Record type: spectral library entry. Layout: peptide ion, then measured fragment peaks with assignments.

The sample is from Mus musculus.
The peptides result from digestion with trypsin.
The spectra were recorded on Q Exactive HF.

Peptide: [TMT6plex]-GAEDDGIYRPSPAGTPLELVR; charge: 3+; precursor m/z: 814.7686
110.072 19
112.087 19 Imm-R-NH3
115.087 13
116.071 10
120.081 13
136.076 56 Imm-Y
141.102 7
142.098 8
158.093 20 y1-NH3
175.119 100 y1
183.149 14 int. PL-CO
188.160 8
211.144 19 int. PL
214.262 10
230.171 82 intact tag
257.161 13 y2-NH3
287.192 17 b1
303.145 25
327.166 8 int. PAGT
330.234 12 a2
340.187 21 int. PLE
358.229 12 b2
376.276 24
387.272 31 y3
453.272 11 int. PLEL
487.272 20 b3
490.278 10 int. GIYR
602.299 54 b4
603.802 13 b9++
620.309 13
651.895 9
688.392 7 y13-NH3++
700.420 13
709.426 8 y6-NH3
714.379 20
717.327 77 b5
726.453 32 y6
774.348 63 b6
779.888 8 b13++
808.403 11 b14++
836.911 12
841.971 8
844.928 19
849.918 11 b15-H2O++
850.420 16 b15-H2O++ M+1
858.925 24 b15++
859.432 40 a7
863.489 64 y16++
884.519 14 y8
887.432 32 b7
921.004 19 y17++
949.991 11
955.557 11 y9
963.994 11 b17++
1014.513 12
1028.514 17 b18++
1050.498 10 b8
1052.613 29 y10
1067.521 12
1139.640 8 y11
1142.585 9
1189.564 8 b9-NH3
1192.670 9
1236.697 77 y12
Probability correct: 99%

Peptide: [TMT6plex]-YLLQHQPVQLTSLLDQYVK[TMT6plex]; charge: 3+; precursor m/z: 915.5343
101.072 21 Imm-Q
110.072 98 Imm-H
120.081 9
167.093 8
169.098 15
169.134 16 int. PV-CO
175.119 29
197.129 14 int. PV
226.119 10 int. QP
230.171 100 intact tag
266.125 14 int. QH
268.166 12
301.244 12
325.187 32 int. QPV
329.239 16
361.155 8
376.276 63 y1
393.234 19 b1
442.763 20 b5++
451.278 23
471.313 8
473.330 9
475.345 27 y2
492.795 8
505.316 8
506.319 37 b2
506.794 45 b6++
515.230 15
515.302 15
530.352 23
543.336 18
584.403 9
586.341 11
596.839 8
604.856 9 b8++
610.834 7
619.404 49 b3
628.314 13
636.431 13
638.409 21 y3
668.883 12 b9++
697.482 11
699.426 12
719.466 12 a4
747.463 87 b4
749.444 13 y4-NH3
756.486 8
766.468 22 y4
770.462 12
782.404 16
801.452 10
824.504 8
837.542 10
856.525 12 a5
881.495 17 y5
884.517 41 b5
897.498 10
898.486 15
901.551 13
955.544 10
994.579 14 y6
1012.580 27 b6
1026.587 11
1083.602 17
Probability correct: 99%

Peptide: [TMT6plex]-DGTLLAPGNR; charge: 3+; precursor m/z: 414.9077
102.056 3
110.072 24
116.071 3
120.081 5
133.086 12
141.102 4 int. AP-CO
147.113 3
155.082 8 int. PG
158.093 9 y1-NH3
169.098 3 int. AP
175.119 37 y1
176.160 2
188.160 3
195.076 3
213.088 5
215.765 3
215.777 2
222.122 17 y4++
230.171 52 intact tag
247.197 3
255.110 4
269.125 11 int. PGN
272.136 3 y2-NH3
273.213 3
286.152 4
311.146 3
312.130 4
315.260 3
326.967 2
329.157 3 y3-NH3
343.254 4
344.977 46
345.197 12 b1
346.184 34 y3
359.213 14
365.272 14
376.276 30
402.219 13 b2
406.312 3
409.183 4
426.210 13 y4-NH3
443.203 3
443.237 73 y4
459.242 16
472.298 22
475.272 31 a3
475.345 8
485.256 19 b3-H2O
494.554 2
503.267 100 b3
514.275 21 y5
544.330 4
571.414 10
572.326 5
585.384 9
588.356 32 a4
596.289 2
598.342 8 b4-H2O
616.352 65 b4
627.361 3 y6
653.494 3
671.503 4
701.442 2 a5
729.437 11 b5
Probability correct: 99%

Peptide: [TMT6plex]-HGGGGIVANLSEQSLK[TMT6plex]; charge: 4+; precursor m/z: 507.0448
101.072 7 Imm-Q
102.056 17 Imm-E
110.072 11 Imm-H
112.113 10
120.081 16
136.076 5
143.118 6 int. GI-CO
158.092 4 int. AN-CO
171.077 5
171.113 5 int. GI
173.129 7
175.119 10
176.160 5
183.113 4
186.088 9 int. AN
189.087 5 int. SE-CO
199.072 7 int. SE-H2O
200.140 5 int. NL-CO
217.082 5 int. SE
228.135 4 int. NL
230.171 53 intact tag
240.098 5
241.155 8
262.152 7
269.651 8 b4++
273.213 9
285.156 5 int. VAN
298.161 26 b5++
340.706 52
341.253 5
343.724 6 y4-H2O++
345.197 8
351.167 4
354.704 52 b6++
367.230 10 b1
376.276 100 y1
390.241 4
404.238 30 b7++
433.297 5
439.756 11 b8++
458.282 10
482.330 9
489.360 39 y2
496.778 7 b9++
529.320 9
538.295 7 b4
558.343 5
567.320 6 a5
576.393 36 y3
595.316 73 b5
647.431 6
658.361 7
659.391 6
680.405 24 a6
687.426 7 y4-NH3
704.452 11 y4
708.401 71 b6
744.483 6
773.390 34
807.469 15 b7
833.499 4 y5
844.428 5
878.507 10 b8
992.550 8 b9
Probability correct: 99%

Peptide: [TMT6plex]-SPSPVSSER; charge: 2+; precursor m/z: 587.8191
102.056 7 Imm-E
110.072 14
112.087 16 Imm-R-NH3
115.087 10
116.071 13
158.093 19 y1-NH3
169.134 12 int. PV-CO
171.076 5
173.150 9
175.119 97 y1
176.160 10
185.092 8 int. PS
186.153 10
188.160 8
197.129 5 int. PV
217.082 5 int. SE
226.119 4
227.175 7
230.171 100 intact tag
266.150 7 int. SPV-H2O
269.126 10
271.177 5
284.161 12 int. SPV
287.135 6 y2-NH3
287.193 8
289.208 35 a1
290.668 5
300.156 6
304.162 7 y2
317.202 42 b1
372.281 4
376.276 10
381.213 5 int. PSPV
400.276 6
401.287 13
417.245 6
437.254 6
457.205 12
461.199 6 y4-NH3
473.294 9 a3
478.226 7 y4
483.279 14 b3-H2O
501.288 40 b3
572.812 6
578.812 5 parent-H2O++
614.315 5
657.324 8 y6-NH3
669.414 14 a5
674.347 14 y6
697.408 13 b5
761.380 6 y7
766.425 4 b6-H2O
784.444 7 b6
840.422 7 y8-H2O
841.414 5 y8-NH3
853.462 5 b7-H2O
858.432 47 y8
871.473 5 b7
945.465 14
999.487 8
1002.490 8
1016.503 19
1017.501 40
1019.511 24
Probability correct: 99%

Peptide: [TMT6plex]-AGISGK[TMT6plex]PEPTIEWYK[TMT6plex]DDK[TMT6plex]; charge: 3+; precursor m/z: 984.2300
155.126 4
156.123 4
158.137 5
159.133 3
173.150 6
175.157 3
176.160 6
186.153 6
188.160 7
229.167 4
230.171 100 intact tag
273.213 8 a1
301.208 11 b1
313.244 6
358.229 18 b2
376.276 41 y1
443.319 13 a3
471.314 12 b3
472.819 7
486.817 11 b6++
491.304 21 y2
502.320 3 int. SGK[TMT6plex]
558.346 8 b4
563.831 2 y5++
585.867 9
588.320 2 y3-H2O
599.865 16 b8++
606.331 9 y3
615.367 6 b5
632.394 11
656.870 6 y6++
672.425 3
676.904 3
684.918 5
689.909 3 b10-H2O++
698.915 6 b10++
741.460 3
743.465 3
755.458 4 b11++
806.472 3
814.502 2
815.501 6
817.512 4
818.510 4
819.978 8 b12++
876.984 7 y10++
944.631 13 a6
963.590 7 y4
972.628 16 b6
990.032 3 y12++
1041.597 3
1126.653 7 y5
1170.729 3 a8
1198.721 7 b8
1230.699 3 b16++
1288.208 3 b17++
1312.733 7 y6
1377.691 2
1396.792 3
1397.278 7
1441.774 4 y7
1603.783 3
1752.961 4 y10
1979.053 3 y12
Probability correct: 99%